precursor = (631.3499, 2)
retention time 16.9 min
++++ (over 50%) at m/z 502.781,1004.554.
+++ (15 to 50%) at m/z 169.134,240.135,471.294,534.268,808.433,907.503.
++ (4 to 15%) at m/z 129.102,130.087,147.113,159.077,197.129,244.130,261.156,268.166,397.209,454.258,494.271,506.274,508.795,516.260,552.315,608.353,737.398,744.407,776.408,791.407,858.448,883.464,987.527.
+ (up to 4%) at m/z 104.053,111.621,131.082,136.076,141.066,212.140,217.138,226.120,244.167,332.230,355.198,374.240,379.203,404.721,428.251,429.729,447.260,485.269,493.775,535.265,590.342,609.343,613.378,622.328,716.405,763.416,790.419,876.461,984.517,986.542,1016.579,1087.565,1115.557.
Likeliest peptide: GTVPVAEHPLNK
Confidence: 99%
Monoisotopic mass: 1260.6826 Da
Error: +2.1 ppm
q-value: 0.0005
Protein: Tetrahydromethanopterin S-methyltransferase subunit H (mtrH, Q6LWY7)
Position in protein: 306-317
Measured neutral mass: 1260.685 Da
Peptide ends: one end was not made by the enzyme
Residues whose order the peaks leave open: G1-T2
Ion assignments: 129.10 -> y1-H2O; 130.09 -> y1-NH3; 131.08 -> a2; 141.07 -> b2-H2O; 147.11 -> y1; 159.08 -> b2; 169.13 -> VP-CO internal; 197.13 -> VP internal; 240.14 -> b3-H2O; 244.13 -> y2-NH3; 261.16 -> y2; 268.17 -> PVA internal; 355.20 -> b4; 374.24 -> y3; 397.21 -> PVAE internal; 404.72 -> y7++; 471.29 -> y4; 493.78 -> y9-H2O++; 494.27 -> y9-NH3++; 502.78 -> y9++; 534.27 -> PVAEH internal; 552.32 -> y10++; 608.35 -> y5; 737.40 -> y6; 763.42 -> a8; 790.42 -> y7-H2O; 791.41 -> b8; 808.43 -> y7; 907.50 -> y8; 986.54 -> y9-H2O; 987.53 -> y9-NH3; 1004.55 -> y9

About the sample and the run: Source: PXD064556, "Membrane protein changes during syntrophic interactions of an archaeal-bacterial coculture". Species in the dataset: Nitratidesulfovibrio vulgaris str. Hildenborough and Methanococcus maripaludis S2. Experimental condition: treatment: monoculture; material: whole cells; medium: CCMA medium, anaerobic, 37 °C; time: stationary phase. Proteolytic enzyme: trypsin. Spectra from Orbitrap Exploris 480, fragmentation method HCD.